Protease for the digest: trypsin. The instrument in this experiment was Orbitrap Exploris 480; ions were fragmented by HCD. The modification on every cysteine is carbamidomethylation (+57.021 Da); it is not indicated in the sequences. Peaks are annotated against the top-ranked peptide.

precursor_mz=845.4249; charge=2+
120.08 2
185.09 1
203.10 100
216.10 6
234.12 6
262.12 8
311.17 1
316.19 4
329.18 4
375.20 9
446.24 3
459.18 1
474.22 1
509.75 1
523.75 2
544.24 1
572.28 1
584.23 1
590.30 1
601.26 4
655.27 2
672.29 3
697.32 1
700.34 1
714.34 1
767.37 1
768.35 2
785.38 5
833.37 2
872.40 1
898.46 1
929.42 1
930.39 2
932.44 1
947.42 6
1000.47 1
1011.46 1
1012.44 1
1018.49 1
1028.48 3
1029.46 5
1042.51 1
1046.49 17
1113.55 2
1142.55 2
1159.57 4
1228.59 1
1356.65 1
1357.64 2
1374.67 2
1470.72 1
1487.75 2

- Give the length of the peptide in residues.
  The peptide is 16 residues long.

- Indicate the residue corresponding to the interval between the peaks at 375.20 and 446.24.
  The spacing comes out at 71.04. That corresponds to alanine (A), residue mass 71.04.

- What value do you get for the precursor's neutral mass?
  First m/z − 1.00728, then × 2: 1688.835 Da.

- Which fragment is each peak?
  203.10 (y2); 316.19 (y3); 262.12 (b2); 375.20 (b3); 446.24 (b4); 833.37 (b8); 947.42 (b9); 1046.49 (b10); 1159.57 (b11); 1374.67 (b13); 1487.75 (b14); 185.09 (y2-H2O); 572.28 (b6-H2O); 700.34 (b7-H2O); 930.39 (b9-NH3); 1028.48 (b10-H2O); 1029.46 (b10-NH3); 1142.55 (b11-NH3); 1228.59 (b12-H2O); 1356.65 (b13-H2O); 1357.64 (b13-NH3); 1470.72 (b14-NH3); 234.12 (a2); 1018.49 (a10); 216.10 (SQ internal); 311.17 (ISQ-H2O internal); 329.18 (ISQ internal); 120.08 (imm(F))

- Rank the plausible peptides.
  NFLAGSQDNVISQIPS (0.99)

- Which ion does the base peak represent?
  The ion at m/z 203.10 is y2, corresponding to the last 2 residues (PS), charge 1+.

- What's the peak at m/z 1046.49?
  mz=1046.49; ion=b10; description=the first 10 residues (NFLAGSQDNV), charge 1+